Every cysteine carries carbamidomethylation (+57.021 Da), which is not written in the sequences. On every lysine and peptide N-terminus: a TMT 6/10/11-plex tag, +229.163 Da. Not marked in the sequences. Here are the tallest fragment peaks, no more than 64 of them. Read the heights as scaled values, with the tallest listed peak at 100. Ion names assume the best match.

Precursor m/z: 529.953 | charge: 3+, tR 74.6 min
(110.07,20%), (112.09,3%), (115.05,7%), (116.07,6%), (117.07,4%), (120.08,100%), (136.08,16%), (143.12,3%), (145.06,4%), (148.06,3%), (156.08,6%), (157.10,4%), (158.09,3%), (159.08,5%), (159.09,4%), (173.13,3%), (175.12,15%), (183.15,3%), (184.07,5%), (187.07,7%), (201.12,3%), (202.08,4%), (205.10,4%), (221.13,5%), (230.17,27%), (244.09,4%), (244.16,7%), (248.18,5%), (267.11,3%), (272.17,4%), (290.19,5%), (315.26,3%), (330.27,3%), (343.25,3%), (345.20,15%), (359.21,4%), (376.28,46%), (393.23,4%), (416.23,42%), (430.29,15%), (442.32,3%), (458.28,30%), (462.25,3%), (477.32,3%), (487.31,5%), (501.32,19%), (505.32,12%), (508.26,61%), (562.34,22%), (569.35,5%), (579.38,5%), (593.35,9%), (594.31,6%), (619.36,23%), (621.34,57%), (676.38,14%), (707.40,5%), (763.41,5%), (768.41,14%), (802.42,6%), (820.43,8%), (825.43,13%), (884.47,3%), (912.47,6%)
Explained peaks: 120.08 is imm. F | 508.26 is b2 | 621.34 is b3 | 376.28 is y1 | 230.17 is tag ion | 619.36 is y4 | 562.34 is y3 | 136.08 is imm. Y | 676.38 is y5 | 768.41 is b4 | 825.43 is b5 | 505.32 is y2 | 593.35 is a3 | 820.43 is y7 | 244.16 is y2-H2O++ | 115.05 is internal GG | 187.07 is internal GE | 802.42 is y7-H2O | 912.47 is b6 | 763.41 is y6 | 184.07 is internal GSG-H2O | 487.31 is y2-H2O | 159.08 is internal GE-CO | 393.23 is b1 | 205.10 is internal FG | 202.08 is internal GSG | 145.06 is internal GS | 117.07 is internal GS-CO | 244.09 is internal GGE | 884.47 is a6
ID: YDIFGSGGGEK [confident]
Formula: C66[13C]8H112N14[15N]2O22
Share of listed intensity explained: 65%
From protein: Iron-sulfur cluster carrier protein (Synpcc7942_1105, Q31P84)
Location: 285-295
Protein's organism: Synechococcus elongatus
Residues the ladder does not order: none

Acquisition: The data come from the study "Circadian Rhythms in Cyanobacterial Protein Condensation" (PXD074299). Derived from Synechococcus elongatus PCC 7942 = FACHB-805. Conditions of this sample: strain: PCC 7942; time: dawn; extract: insoluble pellet fraction. Digestion: trypsin. Which instrument and fragmentation? Orbitrap Fusion Lumos and HCD.